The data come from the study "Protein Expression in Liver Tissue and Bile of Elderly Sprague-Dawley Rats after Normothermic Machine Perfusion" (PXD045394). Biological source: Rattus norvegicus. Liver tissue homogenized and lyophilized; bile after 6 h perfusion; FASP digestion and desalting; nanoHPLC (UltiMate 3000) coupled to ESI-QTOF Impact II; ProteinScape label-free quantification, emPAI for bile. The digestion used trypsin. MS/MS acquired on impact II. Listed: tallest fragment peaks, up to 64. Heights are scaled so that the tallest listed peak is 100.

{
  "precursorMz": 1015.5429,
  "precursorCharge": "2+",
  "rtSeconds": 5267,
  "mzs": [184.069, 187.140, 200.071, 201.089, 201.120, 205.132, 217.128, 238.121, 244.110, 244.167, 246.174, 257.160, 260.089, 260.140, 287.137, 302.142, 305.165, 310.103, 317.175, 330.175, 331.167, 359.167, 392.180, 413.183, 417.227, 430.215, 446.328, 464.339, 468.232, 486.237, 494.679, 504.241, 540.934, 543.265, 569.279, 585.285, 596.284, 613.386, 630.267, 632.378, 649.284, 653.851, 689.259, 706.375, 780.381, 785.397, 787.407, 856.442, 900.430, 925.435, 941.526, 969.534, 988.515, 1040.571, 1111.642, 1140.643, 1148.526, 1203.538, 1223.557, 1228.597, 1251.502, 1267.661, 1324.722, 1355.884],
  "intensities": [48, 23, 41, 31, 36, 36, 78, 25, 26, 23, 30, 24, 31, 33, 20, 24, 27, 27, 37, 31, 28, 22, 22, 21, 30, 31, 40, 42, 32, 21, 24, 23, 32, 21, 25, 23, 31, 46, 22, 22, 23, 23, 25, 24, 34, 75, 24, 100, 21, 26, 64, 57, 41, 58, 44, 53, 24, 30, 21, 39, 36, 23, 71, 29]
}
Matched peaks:
* 706.375 = y(7)
* 856.442 = b(8)
* 969.534 = b(9)
* 1040.571 = b(10)
* 1324.722 = b(13)
* 653.851 = b(13)-H2O++
Candidates, best first:
- GSRIEIEAIAVQGPFTTAGL 60%
- another sequence or form 40%
Precursor neutral mass: 2029.071 Da